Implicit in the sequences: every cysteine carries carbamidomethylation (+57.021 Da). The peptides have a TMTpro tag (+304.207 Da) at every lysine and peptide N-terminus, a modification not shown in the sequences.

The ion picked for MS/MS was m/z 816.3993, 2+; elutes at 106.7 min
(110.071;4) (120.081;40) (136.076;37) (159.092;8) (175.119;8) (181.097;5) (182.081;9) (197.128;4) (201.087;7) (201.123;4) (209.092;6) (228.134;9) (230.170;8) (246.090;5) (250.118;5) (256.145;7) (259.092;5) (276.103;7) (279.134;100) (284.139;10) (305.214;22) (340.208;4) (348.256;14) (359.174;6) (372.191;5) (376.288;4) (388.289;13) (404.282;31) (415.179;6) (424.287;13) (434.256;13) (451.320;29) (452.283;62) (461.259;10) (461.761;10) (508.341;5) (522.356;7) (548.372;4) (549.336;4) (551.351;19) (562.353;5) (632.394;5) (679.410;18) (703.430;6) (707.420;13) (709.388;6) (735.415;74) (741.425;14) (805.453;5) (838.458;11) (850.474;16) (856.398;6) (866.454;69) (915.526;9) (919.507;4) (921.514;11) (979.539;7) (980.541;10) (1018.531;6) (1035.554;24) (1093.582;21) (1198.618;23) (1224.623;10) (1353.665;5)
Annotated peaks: [(182.081, "y1 +Y"), (279.134, "y2 +P"), (452.283, "b1 +F"), (549.336, "b2 +P"), (735.415, "b3 +W"), (866.454, "b4 +M"), (979.539, "b5 +L"), (1093.582, "b6 +N"), (1224.623, "b7 +M"), (1353.665, "b8 +E"), (424.287, "a1"), (707.420, "a3"), (838.458, "a4"), (228.134, "int(LN)"), (246.090, "int(NM)"), (256.145, "int(PW-CO)"), (284.139, "int(PW)"), (359.174, "int(MLN)"), (415.179, "int(PWM)"), (120.081, "imm. F"), (136.076, "imm. Y"), (159.092, "imm. W"), (305.214, "cleaved tag")]
Peptide matches:
  FPWMLNMEPY	0.99
Mods: only the fixed ones
Calculated monoisotopic mass: 1630.7848 Da
Precursor error: -0.5 ppm
Matched intensity: 58%
Bond coverage: 9 of 9
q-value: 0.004
Measured neutral mass: 1630.784 Da
Order not fixed by the main ion series: none

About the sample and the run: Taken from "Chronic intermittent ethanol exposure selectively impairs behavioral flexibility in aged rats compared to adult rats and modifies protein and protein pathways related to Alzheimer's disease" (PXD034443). This one is from Rattus norvegicus. Sample conditions: material: hippocampus; time: young adult (8 weeks old at start); tmt mix: ethanol gavage and water gavage rats; fraction: 18. Enzyme: trypsin. Data were collected on Q Exactive HF.